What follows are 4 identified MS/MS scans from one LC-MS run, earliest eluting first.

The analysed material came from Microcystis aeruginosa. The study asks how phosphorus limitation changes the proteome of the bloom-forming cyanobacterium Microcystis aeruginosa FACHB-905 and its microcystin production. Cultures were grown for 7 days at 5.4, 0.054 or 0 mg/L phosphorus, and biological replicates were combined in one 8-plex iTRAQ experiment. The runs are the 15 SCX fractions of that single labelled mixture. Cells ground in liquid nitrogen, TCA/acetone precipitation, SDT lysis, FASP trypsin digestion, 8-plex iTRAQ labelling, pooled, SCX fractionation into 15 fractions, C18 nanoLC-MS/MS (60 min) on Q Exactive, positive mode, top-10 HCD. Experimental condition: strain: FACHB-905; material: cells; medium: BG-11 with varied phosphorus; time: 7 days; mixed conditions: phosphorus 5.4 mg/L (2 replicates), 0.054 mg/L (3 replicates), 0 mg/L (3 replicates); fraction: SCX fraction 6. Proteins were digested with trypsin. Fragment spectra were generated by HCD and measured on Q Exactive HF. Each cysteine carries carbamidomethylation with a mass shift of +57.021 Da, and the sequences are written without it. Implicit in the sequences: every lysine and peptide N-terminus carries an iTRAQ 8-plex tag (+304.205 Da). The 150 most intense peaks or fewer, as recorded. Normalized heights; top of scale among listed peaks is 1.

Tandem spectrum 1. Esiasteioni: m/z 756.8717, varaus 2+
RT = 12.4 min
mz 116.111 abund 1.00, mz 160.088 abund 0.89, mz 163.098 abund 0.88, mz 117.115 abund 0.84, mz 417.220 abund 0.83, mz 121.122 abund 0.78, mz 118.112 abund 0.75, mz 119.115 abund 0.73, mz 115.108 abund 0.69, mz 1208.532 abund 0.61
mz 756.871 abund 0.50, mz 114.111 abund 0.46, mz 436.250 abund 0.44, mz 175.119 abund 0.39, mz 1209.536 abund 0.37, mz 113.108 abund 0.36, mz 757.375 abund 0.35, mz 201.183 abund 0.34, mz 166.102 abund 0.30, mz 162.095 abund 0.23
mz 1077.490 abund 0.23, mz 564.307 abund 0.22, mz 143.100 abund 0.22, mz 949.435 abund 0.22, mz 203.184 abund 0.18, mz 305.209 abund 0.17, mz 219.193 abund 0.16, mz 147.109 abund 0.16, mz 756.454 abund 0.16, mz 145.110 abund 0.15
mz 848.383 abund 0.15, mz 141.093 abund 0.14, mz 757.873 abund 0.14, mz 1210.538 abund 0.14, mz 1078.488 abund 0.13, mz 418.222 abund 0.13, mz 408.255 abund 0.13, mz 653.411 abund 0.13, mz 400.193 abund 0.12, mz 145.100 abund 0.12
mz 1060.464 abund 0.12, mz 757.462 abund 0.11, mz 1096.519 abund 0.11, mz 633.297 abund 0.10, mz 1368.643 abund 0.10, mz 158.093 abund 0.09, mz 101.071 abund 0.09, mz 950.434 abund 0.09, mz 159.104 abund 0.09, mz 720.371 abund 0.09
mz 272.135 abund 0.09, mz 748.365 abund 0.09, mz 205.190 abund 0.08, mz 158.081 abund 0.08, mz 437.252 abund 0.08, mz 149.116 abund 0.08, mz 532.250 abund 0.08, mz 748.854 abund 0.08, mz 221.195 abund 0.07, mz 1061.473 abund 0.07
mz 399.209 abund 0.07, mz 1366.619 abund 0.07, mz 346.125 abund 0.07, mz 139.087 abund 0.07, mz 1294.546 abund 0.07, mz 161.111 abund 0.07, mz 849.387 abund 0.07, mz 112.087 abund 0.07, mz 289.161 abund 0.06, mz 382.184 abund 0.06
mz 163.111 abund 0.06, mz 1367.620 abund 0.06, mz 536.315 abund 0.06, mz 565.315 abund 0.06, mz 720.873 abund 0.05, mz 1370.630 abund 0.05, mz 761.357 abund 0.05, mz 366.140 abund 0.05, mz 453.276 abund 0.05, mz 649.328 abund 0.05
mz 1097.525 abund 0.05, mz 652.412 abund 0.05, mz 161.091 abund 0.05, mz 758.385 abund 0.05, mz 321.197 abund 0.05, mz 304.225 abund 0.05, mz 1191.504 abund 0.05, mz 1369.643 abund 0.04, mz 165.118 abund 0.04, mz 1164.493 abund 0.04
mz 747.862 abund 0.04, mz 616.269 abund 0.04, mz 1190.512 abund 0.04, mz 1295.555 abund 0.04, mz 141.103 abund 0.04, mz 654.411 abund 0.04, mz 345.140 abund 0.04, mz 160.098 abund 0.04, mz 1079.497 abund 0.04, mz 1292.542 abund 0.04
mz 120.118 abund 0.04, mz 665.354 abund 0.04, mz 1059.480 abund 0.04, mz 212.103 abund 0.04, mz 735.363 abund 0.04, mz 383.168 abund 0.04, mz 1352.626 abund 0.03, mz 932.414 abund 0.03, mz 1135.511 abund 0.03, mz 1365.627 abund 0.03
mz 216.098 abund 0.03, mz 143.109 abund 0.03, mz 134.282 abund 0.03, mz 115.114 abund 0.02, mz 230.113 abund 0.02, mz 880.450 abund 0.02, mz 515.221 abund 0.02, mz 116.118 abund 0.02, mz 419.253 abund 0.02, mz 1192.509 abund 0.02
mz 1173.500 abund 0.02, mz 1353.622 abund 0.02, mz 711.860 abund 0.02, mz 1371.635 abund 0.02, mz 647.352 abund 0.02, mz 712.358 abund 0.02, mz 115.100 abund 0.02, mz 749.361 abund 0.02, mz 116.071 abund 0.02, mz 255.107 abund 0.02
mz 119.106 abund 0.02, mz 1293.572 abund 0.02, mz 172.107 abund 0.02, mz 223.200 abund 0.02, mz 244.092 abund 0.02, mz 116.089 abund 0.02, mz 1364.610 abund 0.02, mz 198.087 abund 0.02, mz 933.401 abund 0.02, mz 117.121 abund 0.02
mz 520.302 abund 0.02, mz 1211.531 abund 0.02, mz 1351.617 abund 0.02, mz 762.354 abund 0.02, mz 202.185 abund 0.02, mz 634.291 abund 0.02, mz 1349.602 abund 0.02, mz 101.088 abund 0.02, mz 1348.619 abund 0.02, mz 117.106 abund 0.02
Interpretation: MQTSQTDQNR
Probability correct: 0.99
Mods: only the fixed ones; Bonds covered: 9 of 9
What each peak is: 175.12 y1; 289.16 y2; 417.22 y3; 532.25 y4; 633.30 y5; 761.36 y6; 848.38 y7; 949.44 y8; 1077.49 y9; 436.25 b1; 564.31 b2; 665.35 b3; 880.45 b5; 1096.52 b7; 158.09 y1-NH3; 272.14 y2-NH3; 399.21 y3-H2O; 400.19 y3-NH3; 515.22 y4-NH3; 616.27 y5-NH3; 932.41 y8-NH3; 1059.48 y9-H2O; 1060.46 y9-NH3; 647.35 b3-H2O; 735.36 b4-NH3; 408.26 a1; 536.32 a2; 747.86 prec-H2O(2+); 748.37 prec-NH3(2+); 756.87 prec(2+); 345.14 int QTD; 101.07 immonium Q; 112.09 immonium R-NH3; 113.11 tag reporter; 114.11 tag reporter; 115.11 tag reporter; 115.11 tag reporter; 116.11 tag reporter; 116.12 tag reporter; 117.11 tag reporter; 117.12 tag reporter; 117.12 tag reporter; 118.11 tag reporter; 119.11 tag reporter; 119.12 tag reporter; 120.12 tag reporter; 121.12 tag reporter; 418.22 y3 iso1; 437.25 b1 iso1; 565.32 b2 iso1; 757.38 prec(2+) iso1; 757.87 prec(2+) iso2; 762.35 y6 iso1; 849.39 y7 iso1; 950.43 y8 iso1; 1061.47 y9-NH3 iso1; 1078.49 y9 iso1; 1079.50 y9 iso2; 1097.53 b7 iso1

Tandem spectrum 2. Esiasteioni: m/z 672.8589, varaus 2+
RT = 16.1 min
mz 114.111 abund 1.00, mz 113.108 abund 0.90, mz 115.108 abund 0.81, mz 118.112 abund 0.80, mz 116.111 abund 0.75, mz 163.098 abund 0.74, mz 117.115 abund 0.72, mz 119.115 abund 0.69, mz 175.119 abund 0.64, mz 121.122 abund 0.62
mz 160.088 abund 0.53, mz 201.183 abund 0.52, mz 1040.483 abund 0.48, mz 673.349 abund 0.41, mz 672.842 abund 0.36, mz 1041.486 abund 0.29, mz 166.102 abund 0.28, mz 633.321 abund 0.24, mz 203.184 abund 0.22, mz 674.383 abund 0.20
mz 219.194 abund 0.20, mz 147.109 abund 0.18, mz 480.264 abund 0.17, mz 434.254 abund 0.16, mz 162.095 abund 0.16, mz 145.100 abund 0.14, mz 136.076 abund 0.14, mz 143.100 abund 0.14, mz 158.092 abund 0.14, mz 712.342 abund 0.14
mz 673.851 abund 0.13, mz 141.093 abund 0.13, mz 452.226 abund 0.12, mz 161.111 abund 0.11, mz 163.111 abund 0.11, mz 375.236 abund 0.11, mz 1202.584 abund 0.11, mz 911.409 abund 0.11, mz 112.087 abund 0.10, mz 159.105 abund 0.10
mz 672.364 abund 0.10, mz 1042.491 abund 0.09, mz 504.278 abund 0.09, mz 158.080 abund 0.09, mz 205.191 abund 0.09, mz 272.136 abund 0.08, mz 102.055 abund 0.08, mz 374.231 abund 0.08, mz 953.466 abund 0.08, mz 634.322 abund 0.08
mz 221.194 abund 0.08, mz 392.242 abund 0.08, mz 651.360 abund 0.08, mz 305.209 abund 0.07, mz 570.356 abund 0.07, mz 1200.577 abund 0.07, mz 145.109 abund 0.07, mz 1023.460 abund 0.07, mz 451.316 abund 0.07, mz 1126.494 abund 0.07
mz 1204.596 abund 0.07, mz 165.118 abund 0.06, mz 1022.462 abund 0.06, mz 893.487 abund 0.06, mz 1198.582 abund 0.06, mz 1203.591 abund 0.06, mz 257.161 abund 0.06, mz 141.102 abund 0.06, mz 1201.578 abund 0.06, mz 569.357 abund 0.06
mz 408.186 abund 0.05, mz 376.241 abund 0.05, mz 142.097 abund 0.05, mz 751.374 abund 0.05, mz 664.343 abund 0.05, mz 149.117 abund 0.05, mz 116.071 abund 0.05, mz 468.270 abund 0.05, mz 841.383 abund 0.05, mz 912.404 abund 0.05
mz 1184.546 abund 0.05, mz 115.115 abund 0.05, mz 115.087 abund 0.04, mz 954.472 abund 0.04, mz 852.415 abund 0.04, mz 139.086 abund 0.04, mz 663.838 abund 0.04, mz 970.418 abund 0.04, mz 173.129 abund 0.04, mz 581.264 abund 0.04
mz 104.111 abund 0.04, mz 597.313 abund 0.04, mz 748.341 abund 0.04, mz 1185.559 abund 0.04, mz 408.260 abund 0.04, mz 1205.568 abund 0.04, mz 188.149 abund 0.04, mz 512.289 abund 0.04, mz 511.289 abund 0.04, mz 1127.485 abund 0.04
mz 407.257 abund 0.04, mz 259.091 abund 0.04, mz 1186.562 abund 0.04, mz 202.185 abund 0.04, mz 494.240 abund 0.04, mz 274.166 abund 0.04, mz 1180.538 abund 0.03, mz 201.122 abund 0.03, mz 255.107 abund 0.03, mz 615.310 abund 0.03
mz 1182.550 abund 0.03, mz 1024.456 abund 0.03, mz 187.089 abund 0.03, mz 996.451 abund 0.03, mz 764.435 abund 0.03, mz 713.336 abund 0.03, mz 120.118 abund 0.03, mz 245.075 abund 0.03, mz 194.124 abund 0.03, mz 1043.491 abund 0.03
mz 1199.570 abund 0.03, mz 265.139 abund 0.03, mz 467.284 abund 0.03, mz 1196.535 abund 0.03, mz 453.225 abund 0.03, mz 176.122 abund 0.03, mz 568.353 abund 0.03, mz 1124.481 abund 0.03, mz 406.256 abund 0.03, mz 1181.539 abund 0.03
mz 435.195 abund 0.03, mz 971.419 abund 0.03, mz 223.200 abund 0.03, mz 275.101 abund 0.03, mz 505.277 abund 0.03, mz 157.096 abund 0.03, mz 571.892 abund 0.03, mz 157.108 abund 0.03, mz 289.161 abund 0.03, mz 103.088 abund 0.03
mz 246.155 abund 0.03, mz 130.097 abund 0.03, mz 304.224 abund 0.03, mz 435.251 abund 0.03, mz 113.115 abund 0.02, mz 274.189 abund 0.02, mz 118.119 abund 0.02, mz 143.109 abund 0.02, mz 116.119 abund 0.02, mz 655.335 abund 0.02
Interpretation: STTGIEYNR
Probability correct: 0.90
Mods: only the fixed ones; Bonds covered: 8 of 8
What each peak is: 175.12 y1; 289.16 y2; 452.23 y3; 581.26 y4; 751.37 y6; 852.42 y7; 953.47 y8; 392.24 b1; 651.36 b4; 764.44 b5; 893.49 b6; 157.11 y1-H2O; 158.09 y1-NH3; 272.14 y2-NH3; 435.20 y3-NH3; 663.84 prec-H2O(2+); 664.34 prec-NH3(2+); 102.06 immonium E; 112.09 immonium R-NH3; 136.08 immonium Y; 113.11 tag reporter; 113.12 tag reporter; 114.11 tag reporter; 115.11 tag reporter; 115.12 tag reporter; 116.11 tag reporter; 116.12 tag reporter; 117.12 tag reporter; 118.11 tag reporter; 118.12 tag reporter; 119.12 tag reporter; 120.12 tag reporter; 121.12 tag reporter; 176.12 y1 iso1; 954.47 y8 iso1

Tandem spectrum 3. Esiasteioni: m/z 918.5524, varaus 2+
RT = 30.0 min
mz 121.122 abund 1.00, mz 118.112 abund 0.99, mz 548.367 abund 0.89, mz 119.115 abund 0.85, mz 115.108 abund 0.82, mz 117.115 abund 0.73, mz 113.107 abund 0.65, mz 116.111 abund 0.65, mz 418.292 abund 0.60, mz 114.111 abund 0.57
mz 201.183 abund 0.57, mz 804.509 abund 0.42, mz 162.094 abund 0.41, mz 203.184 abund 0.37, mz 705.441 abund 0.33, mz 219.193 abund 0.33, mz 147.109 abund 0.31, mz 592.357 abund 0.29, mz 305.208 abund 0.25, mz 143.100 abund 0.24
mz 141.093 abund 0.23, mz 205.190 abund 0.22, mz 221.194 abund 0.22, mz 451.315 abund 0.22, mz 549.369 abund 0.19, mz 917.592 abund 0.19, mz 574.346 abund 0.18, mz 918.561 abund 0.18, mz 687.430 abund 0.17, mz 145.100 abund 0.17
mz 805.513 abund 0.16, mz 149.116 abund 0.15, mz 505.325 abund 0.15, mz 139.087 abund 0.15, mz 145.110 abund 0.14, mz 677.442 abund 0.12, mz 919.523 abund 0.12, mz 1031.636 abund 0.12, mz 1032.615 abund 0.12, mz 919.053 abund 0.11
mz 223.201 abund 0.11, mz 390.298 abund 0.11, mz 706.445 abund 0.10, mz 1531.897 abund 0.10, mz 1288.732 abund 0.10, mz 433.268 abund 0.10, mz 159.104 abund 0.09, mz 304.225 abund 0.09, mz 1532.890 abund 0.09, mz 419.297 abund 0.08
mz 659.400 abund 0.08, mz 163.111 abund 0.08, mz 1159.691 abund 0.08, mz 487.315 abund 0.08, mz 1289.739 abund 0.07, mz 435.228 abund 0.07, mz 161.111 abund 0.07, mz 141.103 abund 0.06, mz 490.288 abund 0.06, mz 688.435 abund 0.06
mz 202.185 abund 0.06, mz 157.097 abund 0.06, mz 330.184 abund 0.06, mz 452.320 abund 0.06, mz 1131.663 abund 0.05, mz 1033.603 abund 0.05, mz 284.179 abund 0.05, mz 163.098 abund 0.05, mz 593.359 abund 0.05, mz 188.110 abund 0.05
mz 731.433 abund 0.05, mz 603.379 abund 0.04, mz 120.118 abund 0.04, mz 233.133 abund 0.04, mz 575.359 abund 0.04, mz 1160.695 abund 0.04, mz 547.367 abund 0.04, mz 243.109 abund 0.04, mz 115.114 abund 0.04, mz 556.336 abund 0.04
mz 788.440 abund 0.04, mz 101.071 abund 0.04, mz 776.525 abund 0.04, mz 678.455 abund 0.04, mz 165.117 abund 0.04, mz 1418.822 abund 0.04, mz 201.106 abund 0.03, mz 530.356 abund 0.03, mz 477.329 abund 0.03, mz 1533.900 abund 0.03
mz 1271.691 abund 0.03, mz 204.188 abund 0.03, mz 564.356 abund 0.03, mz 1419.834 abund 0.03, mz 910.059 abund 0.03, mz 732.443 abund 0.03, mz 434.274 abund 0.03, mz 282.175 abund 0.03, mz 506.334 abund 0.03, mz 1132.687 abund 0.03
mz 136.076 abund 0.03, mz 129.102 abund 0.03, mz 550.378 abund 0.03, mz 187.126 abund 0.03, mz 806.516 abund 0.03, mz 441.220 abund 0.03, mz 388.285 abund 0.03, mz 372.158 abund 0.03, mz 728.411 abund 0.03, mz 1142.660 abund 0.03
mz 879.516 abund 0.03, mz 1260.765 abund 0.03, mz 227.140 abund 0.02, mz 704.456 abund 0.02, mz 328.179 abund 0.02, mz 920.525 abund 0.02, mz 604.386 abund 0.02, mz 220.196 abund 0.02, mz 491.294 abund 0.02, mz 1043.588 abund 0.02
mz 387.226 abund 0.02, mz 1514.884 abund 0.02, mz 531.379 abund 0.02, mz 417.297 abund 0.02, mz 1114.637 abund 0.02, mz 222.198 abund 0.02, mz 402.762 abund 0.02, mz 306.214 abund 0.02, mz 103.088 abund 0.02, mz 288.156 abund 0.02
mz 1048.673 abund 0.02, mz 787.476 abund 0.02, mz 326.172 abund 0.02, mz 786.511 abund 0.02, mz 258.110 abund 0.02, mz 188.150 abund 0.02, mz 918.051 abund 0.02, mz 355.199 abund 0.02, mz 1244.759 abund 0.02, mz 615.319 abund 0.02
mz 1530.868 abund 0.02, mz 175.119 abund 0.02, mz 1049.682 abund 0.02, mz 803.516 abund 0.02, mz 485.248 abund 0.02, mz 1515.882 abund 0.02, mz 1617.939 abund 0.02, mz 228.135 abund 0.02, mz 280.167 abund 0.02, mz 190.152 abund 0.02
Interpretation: LSSIVLNQEPK
Probability correct: 0.99
Mods: only the fixed ones; Bonds covered: 9 of 10
What each peak is: 451.32 y1; 548.37 y2; 1131.66 y7; 418.29 b1; 505.33 b2; 592.36 b3; 705.44 b4; 804.51 b5; 1031.64 b7; 1159.69 b8; 1288.73 b9; 530.36 y2-H2O; 659.40 y3-H2O; 788.44 y4-NH3; 1114.64 y7-NH3; 487.32 b2-H2O; 574.35 b3-H2O; 687.43 b4-H2O; 1142.66 b8-NH3; 390.30 a1; 477.33 a2; 677.44 a4; 228.14 int LN; 243.11 int NQ; 288.16 int SSI; 101.07 immonium Q; 305.21 tag ion; 113.11 tag reporter; 114.11 tag reporter; 115.11 tag reporter; 115.11 tag reporter; 116.11 tag reporter; 117.12 tag reporter; 118.11 tag reporter; 119.12 tag reporter; 120.12 tag reporter; 121.12 tag reporter; 306.21 tag ion iso1; 419.30 b1 iso1; 452.32 y1 iso1; 549.37 y2 iso1; 550.38 y2 iso2; 593.36 b3 iso1; 688.44 b4-H2O iso1; 706.45 b4 iso1; 805.51 b5 iso1; 806.52 b5 iso2; 1160.70 b8 iso1; 1289.74 b9 iso1

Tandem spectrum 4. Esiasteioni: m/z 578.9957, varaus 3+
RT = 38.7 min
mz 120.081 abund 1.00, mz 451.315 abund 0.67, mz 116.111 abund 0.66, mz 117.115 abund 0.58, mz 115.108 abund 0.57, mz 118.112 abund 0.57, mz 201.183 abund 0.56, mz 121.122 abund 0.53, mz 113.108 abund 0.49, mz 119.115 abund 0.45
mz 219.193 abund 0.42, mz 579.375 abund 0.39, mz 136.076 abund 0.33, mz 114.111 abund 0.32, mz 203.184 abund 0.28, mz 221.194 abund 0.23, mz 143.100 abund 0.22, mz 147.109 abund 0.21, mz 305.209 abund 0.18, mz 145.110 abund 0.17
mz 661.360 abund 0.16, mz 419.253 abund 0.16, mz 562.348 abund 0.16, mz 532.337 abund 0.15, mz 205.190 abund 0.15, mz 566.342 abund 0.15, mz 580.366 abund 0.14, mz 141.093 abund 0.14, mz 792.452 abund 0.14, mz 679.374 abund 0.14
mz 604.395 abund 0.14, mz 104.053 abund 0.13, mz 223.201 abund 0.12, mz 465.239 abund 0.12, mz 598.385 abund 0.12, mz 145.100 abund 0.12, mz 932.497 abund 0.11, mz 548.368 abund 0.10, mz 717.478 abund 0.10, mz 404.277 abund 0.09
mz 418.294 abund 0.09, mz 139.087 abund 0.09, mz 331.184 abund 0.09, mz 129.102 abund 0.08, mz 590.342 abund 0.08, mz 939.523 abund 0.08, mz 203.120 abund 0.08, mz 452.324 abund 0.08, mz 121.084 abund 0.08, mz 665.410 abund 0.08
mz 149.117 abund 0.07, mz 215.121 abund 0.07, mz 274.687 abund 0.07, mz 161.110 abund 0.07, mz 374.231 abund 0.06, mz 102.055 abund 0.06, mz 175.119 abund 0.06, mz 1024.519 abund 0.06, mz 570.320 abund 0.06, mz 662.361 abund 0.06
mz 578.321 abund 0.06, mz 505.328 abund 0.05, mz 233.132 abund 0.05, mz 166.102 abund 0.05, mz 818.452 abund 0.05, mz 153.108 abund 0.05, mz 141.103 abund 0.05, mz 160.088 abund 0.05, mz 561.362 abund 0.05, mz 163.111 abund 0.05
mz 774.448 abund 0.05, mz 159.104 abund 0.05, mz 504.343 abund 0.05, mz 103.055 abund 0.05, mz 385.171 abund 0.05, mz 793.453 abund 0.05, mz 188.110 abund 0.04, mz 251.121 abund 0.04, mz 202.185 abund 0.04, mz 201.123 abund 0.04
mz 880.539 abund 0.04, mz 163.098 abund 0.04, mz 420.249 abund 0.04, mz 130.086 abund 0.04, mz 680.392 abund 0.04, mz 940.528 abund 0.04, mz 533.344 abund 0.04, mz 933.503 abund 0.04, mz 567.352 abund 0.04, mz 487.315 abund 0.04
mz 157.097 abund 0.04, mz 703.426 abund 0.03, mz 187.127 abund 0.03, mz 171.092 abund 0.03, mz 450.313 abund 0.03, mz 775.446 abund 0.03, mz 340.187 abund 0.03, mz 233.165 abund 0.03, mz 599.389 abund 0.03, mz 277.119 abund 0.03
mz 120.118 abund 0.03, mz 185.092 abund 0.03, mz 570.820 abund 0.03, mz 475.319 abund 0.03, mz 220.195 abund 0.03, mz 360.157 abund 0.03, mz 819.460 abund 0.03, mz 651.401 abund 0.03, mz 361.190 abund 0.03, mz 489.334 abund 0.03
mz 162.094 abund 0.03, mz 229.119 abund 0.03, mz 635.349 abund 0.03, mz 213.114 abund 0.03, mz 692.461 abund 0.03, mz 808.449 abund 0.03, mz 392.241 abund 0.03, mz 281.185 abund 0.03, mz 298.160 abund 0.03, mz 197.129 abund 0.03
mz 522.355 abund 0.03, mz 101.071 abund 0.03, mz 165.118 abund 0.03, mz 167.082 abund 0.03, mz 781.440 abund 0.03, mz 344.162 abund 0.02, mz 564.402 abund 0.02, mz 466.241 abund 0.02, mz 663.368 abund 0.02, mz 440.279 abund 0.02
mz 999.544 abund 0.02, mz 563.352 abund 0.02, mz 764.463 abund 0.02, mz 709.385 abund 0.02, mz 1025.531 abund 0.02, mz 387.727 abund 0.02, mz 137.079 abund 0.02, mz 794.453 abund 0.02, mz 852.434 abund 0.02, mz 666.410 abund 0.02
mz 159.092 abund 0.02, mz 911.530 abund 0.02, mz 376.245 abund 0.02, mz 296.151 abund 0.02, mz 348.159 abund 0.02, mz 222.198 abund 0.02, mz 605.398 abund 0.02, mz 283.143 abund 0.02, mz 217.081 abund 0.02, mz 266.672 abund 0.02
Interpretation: CLTLFMVDK
Probability correct: 0.95
Mods: only the fixed ones; Bonds covered: 7 of 8
What each peak is: 451.32 y1; 566.34 y2; 665.41 y3; 465.24 b1; 679.37 b3; 792.45 b4; 939.52 b5; 570.32 y7-H2O(2+); 661.36 b3-H2O; 774.45 b4-H2O; 764.46 a4; 911.53 a5; 104.05 immonium M; 305.21 tag ion; 113.11 tag reporter; 114.11 tag reporter; 115.11 tag reporter; 116.11 tag reporter; 117.12 tag reporter; 118.11 tag reporter; 119.12 tag reporter; 120.12 tag reporter; 121.12 tag reporter; 466.24 b1 iso1; 570.82 y7-H2O(2+) iso1; 662.36 b3-H2O iso1; 663.37 b3-H2O iso2; 666.41 y3 iso1; 775.45 b4-H2O iso1; 793.45 b4 iso1; 794.45 b4 iso2; 940.53 b5 iso1